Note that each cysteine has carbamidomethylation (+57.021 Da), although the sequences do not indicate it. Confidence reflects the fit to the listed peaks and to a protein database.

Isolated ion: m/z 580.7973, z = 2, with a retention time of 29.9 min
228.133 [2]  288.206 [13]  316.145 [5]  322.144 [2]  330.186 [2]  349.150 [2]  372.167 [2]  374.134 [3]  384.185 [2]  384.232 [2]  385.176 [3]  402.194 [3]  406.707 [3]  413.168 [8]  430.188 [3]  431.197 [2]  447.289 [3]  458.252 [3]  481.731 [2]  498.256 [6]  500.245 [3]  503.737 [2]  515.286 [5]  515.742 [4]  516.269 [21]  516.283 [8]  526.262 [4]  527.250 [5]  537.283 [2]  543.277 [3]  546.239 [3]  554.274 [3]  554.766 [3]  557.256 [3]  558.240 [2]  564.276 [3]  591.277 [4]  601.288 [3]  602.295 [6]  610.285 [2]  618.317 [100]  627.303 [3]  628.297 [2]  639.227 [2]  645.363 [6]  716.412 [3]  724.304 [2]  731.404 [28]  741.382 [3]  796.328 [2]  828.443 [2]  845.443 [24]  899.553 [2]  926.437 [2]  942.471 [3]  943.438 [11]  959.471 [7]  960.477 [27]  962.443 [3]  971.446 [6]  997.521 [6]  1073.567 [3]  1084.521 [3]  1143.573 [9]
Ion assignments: int NI (228.13), y2+ (288.21), b3+ (316.15), b4-NH3+ (413.17), b4+ (430.19), y4-NH3+ (500.25), y9++ (537.28), b5+ (543.28), y5-NH3+ (601.29), y5+ (618.32), b6-NH3+ (627.30), y6+ (731.40), y7+ (845.44), y8-H2O+ (942.47), y8-NH3+ (943.44), y8+ (960.48), y9+ (1073.57)
Top candidate: SLDNITNDLR
Probability correct: 99%
Other candidates: nothing close
Monoisotopic mass: 1159.5833 Da | Intensity explained: 57% | Bonds covered: 6 of 9 | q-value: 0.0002 | Organism: Caulobacter vibrioides | Neutral mass: 1159.580 Da | Cleavage: one end was not made by the enzyme

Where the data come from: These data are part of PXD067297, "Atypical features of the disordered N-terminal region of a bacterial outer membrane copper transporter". The sample analysed here came from Caulobacter vibrioides NA1000. The enzyme used for digestion was trypsin. Mass spectrometer used: timsTOF Pro.